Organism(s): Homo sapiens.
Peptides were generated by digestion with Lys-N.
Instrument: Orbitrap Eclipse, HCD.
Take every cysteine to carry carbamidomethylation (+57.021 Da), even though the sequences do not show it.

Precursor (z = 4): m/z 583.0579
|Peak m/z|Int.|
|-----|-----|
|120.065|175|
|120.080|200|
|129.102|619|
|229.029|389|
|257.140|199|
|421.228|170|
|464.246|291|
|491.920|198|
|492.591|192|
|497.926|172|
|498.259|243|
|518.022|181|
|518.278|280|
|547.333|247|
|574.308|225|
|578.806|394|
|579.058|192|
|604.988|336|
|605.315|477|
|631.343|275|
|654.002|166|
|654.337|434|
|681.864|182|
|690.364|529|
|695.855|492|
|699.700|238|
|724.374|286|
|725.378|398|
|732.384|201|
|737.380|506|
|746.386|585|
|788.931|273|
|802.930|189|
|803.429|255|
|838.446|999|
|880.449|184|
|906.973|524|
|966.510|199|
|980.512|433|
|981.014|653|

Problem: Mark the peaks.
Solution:
120.065 → y(1) +T
654.337 → y(5)
725.378 → y(6) +A
838.446 → y(7) +L
631.343 → b(10)^2
421.228 → b(10)^3
695.855 → b(11)^2 +E
464.246 → b(11)^3
746.386 → b(12)^2 +T
497.926 → b(12)^3
802.930 → b(13)^2 +L
906.973 → b(15)^2 +AH
604.988 → b(15)^3
980.512 → b(16)^2 +F
654.002 → b(16)^3
699.700 → b(17)^3 +H
737.380 → b(18)^3 +L
788.931 → y(13)-18^2
578.806 → prec-17^4
120.080 → imm. F
498.259 → b(12)^3 M+1
579.058 → prec-17^4 M+1
803.429 → b(13)^2 M+1
981.014 → b(16)^2 M+1

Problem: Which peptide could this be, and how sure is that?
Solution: {"RLAEQHRQIEETLAHFHLT": 0.99}

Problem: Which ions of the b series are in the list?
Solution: b10, b11, b12, b13, b15, b16, b17 and b18.

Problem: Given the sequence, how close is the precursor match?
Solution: The computed m/z is 583.0595; the error is therefore -2.7 ppm.

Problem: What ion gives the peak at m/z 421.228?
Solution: At m/z 421.228: b(10)^3, corresponding to the first 10 residues (RLAEQHRQIE), charge 3+.